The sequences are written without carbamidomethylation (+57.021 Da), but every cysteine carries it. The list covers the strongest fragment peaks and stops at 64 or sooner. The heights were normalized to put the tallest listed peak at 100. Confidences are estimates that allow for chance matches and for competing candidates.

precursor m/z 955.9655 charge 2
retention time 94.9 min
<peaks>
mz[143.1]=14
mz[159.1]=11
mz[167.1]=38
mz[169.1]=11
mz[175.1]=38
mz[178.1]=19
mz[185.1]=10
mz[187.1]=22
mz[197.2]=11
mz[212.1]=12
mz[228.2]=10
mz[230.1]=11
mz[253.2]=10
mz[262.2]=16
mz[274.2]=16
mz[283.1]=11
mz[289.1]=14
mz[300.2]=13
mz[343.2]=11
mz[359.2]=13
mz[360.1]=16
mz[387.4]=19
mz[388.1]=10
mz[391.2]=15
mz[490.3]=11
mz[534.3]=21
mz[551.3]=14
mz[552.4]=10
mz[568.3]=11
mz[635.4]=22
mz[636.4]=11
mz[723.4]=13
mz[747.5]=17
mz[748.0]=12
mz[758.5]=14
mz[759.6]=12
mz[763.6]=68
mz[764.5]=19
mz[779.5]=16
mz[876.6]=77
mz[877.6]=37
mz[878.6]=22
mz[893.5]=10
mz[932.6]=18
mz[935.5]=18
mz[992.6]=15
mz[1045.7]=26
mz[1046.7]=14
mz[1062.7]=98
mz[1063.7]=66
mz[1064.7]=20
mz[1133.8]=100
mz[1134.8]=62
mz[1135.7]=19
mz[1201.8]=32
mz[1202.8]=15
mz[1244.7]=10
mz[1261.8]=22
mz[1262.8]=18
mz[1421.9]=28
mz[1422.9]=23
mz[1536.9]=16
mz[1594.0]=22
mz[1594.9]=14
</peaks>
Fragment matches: 175.1 y1; 274.2 y2; 387.4 y3; 534.3 y4; 635.4 y5; 763.6 y6; 876.6 y7; 1062.7 y8; 1133.8 y9; 1261.8 y10; 1421.9 y11; 1536.9 y12; 1594.0 y13; 187.1 b2; 490.3 b5; 1045.7 y8-NH3; 1244.7 y10-NH3; 169.1 b2-H2O; 300.2 b3-H2O; 636.4 y5 isotope; 764.5 y6 isotope; 877.6 y7 isotope; 1046.7 y8-NH3 isotope; 1063.7 y8 isotope; 1134.8 y9 isotope; 1262.8 y10 isotope; 1422.9 y11 isotope; 1594.9 y13 isotope
Candidates:
* VSMGDCQAWLQTFLVR: 0.99
PTMs: only the fixed ones
Molecular formula: C84H131N23O24S2
Mass error: -0.7 ppm
Intensity explained: 62%
Neutral mass: 1909.916 Da
Residues whose order the peaks leave open: V1-S2

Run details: Enzymatic digestion was performed using trypsin. Which fragmentation method? HCD. Fragment tolerance: 0.5 m/z.